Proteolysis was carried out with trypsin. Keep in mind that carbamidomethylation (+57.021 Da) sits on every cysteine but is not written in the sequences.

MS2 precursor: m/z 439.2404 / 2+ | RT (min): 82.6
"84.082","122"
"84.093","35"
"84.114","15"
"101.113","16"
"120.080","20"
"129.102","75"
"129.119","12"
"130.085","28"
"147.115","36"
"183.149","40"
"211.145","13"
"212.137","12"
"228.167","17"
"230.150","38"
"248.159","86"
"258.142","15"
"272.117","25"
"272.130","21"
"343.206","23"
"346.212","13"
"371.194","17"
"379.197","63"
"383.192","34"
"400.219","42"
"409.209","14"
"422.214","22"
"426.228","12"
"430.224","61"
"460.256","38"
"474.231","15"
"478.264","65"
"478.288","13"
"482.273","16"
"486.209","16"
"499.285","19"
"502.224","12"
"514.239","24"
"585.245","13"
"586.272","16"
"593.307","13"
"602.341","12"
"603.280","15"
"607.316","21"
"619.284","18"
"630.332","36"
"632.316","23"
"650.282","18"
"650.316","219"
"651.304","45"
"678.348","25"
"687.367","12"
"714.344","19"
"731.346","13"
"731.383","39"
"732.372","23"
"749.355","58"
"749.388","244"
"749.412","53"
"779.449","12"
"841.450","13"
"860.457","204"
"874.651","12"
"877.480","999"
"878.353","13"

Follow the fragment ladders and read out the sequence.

Given a precursor m/z of 439.2404 and a charge of 2+, the neutral mass equals 876.466 Da.

Series: y; read from: C-terminus; start: water plus a proton (19.018):
y1 147.115: +128.097 = K
y2 248.159: +101.044 = T
y3 379.197: +131.038 = M
y4 478.264: +99.067 = V
y5 593.307: +115.043 = D
y6 650.316: +57.009 = G
y7 749.388: +99.072 = V
Intact peptide (MH+) less the final y ion: 128.09 = K

b series (read from the N-terminus; start 1.007, a proton):
b2 228.167: +227.160 = a gap that may be K + V (this step gives no order)
b4 400.219: +172.052 = a gap that may be D + G (this step gives no order)
b5 499.285: +99.066 = V
b6 630.332: +131.047 = M
b7 731.383: +101.051 = T
MH+ less water exceeds the last b ion by 128.08, corresponding to K

Matched to KVGDVMTK, 876.474 Da calc.

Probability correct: 99%
Fragment matches: 147.115: y1, 248.159: y2, 379.197: y3, 478.264: y4, 593.307: y5, 650.316: y6, 749.388: y7, 228.167: b2, 400.219: b4, 499.285: b5, 630.332: b6, 731.383: b7, 129.102: y1-H2O, 130.085: y1-NH3, 230.150: y2-H2O, 460.256: y4-H2O, 632.316: y6-H2O, 732.372: y7-NH3, 211.145: b2-NH3, 383.192: b4-NH3, 714.344: b7-NH3, 877.480: parent, 371.194: internal VGDV, 84.082: immonium K-NH3